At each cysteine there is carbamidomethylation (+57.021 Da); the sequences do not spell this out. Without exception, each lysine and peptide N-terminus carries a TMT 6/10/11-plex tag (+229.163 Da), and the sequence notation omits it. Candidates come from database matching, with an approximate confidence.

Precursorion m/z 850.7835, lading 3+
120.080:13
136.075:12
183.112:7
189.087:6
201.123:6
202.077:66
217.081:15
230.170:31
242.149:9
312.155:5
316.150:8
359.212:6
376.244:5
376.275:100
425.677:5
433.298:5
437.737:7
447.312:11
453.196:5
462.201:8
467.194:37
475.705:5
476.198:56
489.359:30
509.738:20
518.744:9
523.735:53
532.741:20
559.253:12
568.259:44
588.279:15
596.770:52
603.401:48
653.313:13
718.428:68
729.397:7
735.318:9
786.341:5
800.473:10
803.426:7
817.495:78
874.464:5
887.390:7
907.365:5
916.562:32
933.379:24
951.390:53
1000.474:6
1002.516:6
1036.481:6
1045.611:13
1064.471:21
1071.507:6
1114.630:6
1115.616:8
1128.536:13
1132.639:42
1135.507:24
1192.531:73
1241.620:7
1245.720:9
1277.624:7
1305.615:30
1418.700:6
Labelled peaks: 376.28 = y1 +K | 489.36 = y2 +I | 603.40 = y3 +N | 718.43 = y4 +D | 817.50 = y5 +V | 916.56 = y6 +V | 1045.61 = y7 +E | 1132.64 = y8 +S | 1245.72 = y9 +I | 800.47 = y13++ | 359.21 = b1 +E | 588.28 = b3 +ND | 735.32 = b4 +M(+15.99) | 951.39 = b6 +DT | 1064.47 = b7 +I | 1135.51 = b8 +A | 1192.53 = b9 +G | 1305.62 = b10 +L | 1418.70 = b11 +I | 1114.63 = y8-H2O | 1115.62 = y8-NH3 | 786.34 = b5-CH4SO | 887.39 = b6-CH4SO | 933.38 = b6-H2O | 1000.47 = b7-CH4SO | 1071.51 = b8-CH4SO | 1128.54 = b9-CH4SO | 1241.62 = b10-CH4SO | 1036.48 = a7 | 1277.62 = a10 | 183.11 = internal IS-H2O | 189.09 = internal DT-CO | 201.12 = internal IS | 217.08 = internal DT | 242.15 = internal IAG | 316.15 = internal SEV | 230.17 = whole tag
Candidates:
- ENDM(+15.99)DTIAGLISEVVDNIK (prob. 99%)
Calculated mass: 2549.3300 Da | Mass error: -0.5 ppm | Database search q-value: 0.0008 | Precursor neutral mass: 2549.329 Da

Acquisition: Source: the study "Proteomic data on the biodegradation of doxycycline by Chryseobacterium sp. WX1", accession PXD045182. The sample material stems from Chryseobacterium sp. P567. Recorded for this sample: strain: WX1; material: cells; time: 24 h; medium: doxycycline degradation medium. enzyme=trypsin. Mass spectrometer: Orbitrap Exploris 480. Fragmentation method: HCD.